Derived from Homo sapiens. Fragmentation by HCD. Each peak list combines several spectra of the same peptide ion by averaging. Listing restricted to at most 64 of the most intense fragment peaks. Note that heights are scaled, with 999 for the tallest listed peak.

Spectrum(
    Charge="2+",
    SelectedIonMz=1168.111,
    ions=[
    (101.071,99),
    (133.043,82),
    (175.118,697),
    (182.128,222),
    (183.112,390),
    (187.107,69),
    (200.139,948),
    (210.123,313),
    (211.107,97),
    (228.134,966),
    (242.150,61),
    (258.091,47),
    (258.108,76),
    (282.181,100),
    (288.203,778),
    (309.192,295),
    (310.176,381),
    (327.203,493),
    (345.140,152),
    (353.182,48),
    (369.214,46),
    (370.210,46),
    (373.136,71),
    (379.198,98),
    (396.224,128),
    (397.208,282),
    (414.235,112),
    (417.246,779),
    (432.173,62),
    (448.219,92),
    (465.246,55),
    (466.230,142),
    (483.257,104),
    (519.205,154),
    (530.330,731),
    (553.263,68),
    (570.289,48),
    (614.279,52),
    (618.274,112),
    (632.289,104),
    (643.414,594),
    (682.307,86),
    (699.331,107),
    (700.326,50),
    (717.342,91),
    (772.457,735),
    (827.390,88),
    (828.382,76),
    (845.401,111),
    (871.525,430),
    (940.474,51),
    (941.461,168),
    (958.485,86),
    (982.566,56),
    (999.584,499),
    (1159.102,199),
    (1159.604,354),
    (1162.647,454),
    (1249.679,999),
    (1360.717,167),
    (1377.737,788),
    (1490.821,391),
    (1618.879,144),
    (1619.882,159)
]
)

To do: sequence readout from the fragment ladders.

The precursor sits at m/z 1168.111 with charge 2+, so the neutral mass is 2334.207 Da.

y series, read from the C-terminus, beginning at water plus a proton (19.018):
y1 175.118: +156.100 = R
y2 288.203: +113.085 = L/I
y3 417.246: +129.043 = E
y4 530.330: +113.084 = L/I
y5 643.414: +113.084 = L/I
y6 772.457: +129.043 = E
y7 871.525: +99.068 = V
y8 999.584: +128.059 = Q
y9 1162.647: +163.063 = Y
y10 1249.679: +87.032 = S
y11 1377.737: +128.058 = Q
y12 1490.821: +113.084 = L/I
y13 1618.879: +128.058 = Q
Going from the last y ion to the whole peptide (MH+): 716.34 = a gap, left open

The b-ion series, read from the N-terminus, with a start of 1.007 (one proton):
b2 228.134: +227.127 = perhaps A + R, or L/I + N, or Q + V (order unknown)
b3 327.203: +99.069 = V
b4 414.235: +87.032 = S
b ion 717.342: +303.107 = a gap, left open
b ion 845.401: +128.059 = Q
b ion 958.485: +113.084 = L/I

The steps fix [227.127 Da]VS[303.107 Da]QLQSYQVELLELR, where a mass stands for residues that they leave open. L is written for L/I.

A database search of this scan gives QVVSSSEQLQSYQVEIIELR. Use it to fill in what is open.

- QV: calculated 227.127, observed 227.127
- SSE: calculated 303.107, observed 303.107
Whole peptide: calculated 2334.207 Da, measured 2334.207.

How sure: confident
Ions assigned: 101.071 (a1) | 175.118 (y1) | 187.107 (int(VS)) | 200.139 (a2) | 210.123 (b2-H2O) | 211.107 (b2-NH3) | 228.134 (b2) | 242.150 (int(QL)) | 258.108 (int(EQ)) | 288.203 (y2) | 309.192 (b3-H2O) | 310.176 (b3-NH3) | 327.203 (b3) | 345.140 (int(SEQ)) | 370.210 (int(QLQ)) | 396.224 (b4-H2O) | 397.208 (b4-NH3) | 414.235 (b4) | 417.246 (y3) | 432.173 (int(SSEQ)) | 483.257 (b5-H2O) | 530.330 (y4) | 570.289 (b6-H2O) | 643.414 (y5) | 699.331 (b7-H2O) | 700.326 (b7-H2O iso1) | 717.342 (b7) | 772.457 (y6) | 827.390 (b8-H2O) | 828.382 (b8-H2O iso1) | 845.401 (b8) | 871.525 (y7) | 940.474 (b9-H2O) | 941.461 (b9-NH3) | 958.485 (b9) | 982.566 (y8-NH3) | 999.584 (y8) | 1159.102 (parent-H2O²⁺) | 1159.604 (parent-NH3²⁺) | 1162.647 (y9) | 1249.679 (y10) | 1360.717 (y11-NH3) | 1377.737 (y11) | 1490.821 (y12) | 1618.879 (y13) | 1619.882 (y13 iso1)